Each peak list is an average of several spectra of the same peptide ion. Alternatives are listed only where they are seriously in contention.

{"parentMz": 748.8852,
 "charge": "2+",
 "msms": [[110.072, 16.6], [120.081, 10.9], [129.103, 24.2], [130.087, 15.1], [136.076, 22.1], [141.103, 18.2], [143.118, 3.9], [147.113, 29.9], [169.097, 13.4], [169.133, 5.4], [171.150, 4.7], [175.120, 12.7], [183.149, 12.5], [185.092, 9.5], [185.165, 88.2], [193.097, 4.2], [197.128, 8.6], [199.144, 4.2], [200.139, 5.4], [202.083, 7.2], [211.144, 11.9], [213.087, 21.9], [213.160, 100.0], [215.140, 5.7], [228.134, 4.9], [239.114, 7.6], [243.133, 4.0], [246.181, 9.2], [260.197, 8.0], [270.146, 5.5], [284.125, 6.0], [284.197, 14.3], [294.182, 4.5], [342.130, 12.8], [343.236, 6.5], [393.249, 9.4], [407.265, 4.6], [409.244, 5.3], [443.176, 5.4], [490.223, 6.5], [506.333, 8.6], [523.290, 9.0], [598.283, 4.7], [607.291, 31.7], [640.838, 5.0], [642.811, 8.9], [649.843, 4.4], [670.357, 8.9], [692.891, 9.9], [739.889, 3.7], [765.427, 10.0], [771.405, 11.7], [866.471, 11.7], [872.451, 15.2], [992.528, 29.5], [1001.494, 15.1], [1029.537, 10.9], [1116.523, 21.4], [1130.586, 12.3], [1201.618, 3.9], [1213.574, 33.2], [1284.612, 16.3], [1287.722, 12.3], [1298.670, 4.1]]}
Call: LVAPDETTFNYVK [99%]
Modified residues: none
Formula: C69H105N15O22
Calculated monoisotopic mass: 1495.7559 Da
Explained intensity: 67%
From protein: 3-isopropylmalate dehydratase large subunit (leuC, P0A6A6)
Position in protein: 232-244
Organism: Escherichia coli
Peak identities: 147.113: y1, 246.181: y2, 409.244: y3, 523.290: y4, 670.357: y5, 771.405: y6, 872.451: y7, 1001.494: y8, 1116.523: y9, 1213.574: y10, 607.291: y10²⁺, 1284.612: y11, 642.811: y11²⁺, 213.160: b2, 284.197: b3, 129.103: y1-H2O, 130.087: y1-NH3, 598.283: y10-H2O²⁺, 185.165: a2, 141.103: int(AP-CO), 169.097: int(AP), 185.092: int(PD-CO), 213.087: int(PD), 284.125: int(APD), 342.130: int(PDE), 443.176: int(PDET), 120.081: imm. F, 136.076: imm. Y

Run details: The sample comes from Escherichia coli. Fragmentation was carried out by HCD.